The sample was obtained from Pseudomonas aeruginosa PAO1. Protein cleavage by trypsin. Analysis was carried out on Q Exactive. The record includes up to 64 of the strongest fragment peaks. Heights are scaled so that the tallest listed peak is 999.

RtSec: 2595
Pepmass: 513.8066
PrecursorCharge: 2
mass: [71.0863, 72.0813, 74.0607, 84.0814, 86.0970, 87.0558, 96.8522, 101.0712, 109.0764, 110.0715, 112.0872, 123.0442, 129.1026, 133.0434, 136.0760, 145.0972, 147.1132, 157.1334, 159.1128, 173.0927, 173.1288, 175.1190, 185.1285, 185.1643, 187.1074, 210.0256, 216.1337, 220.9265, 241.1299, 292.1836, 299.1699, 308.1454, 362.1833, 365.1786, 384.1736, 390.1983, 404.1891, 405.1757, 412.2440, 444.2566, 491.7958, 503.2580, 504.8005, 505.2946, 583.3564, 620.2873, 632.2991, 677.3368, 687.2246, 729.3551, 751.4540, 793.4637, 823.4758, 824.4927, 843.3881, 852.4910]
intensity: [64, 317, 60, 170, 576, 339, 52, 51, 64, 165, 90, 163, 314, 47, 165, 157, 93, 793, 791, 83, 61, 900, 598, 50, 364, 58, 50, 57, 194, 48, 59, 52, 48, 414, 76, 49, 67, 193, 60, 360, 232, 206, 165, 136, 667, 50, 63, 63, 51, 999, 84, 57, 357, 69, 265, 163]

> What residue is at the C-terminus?
Arginine, written R.

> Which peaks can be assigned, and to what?
y1 +R 175.12
y5 583.36
y5++ 292.18
b2 +SV 187.11
b4 +TR 444.26
b7 +PPL 751.45
b8 +T 852.49
y7-NH3 823.48
y7-NH3++ 412.24
a2 159.11
parent-H2O++ 504.80
parent-NH3++ 505.29
V immonium 72.08
T immonium 74.06
L/I immonium 86.10
R-NH3 immonium 112.09

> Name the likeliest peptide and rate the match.
SVTRPPLTR
Match confidence: 85%
Other candidates: other (15%)
Apparently also in the isolation window: ALNPEVNDR, charge 2, m/z 514.26; its peaks: b2 185.13, b3 299.17, y3 404.19, y4 503.26, y5 632.30, y6 729.36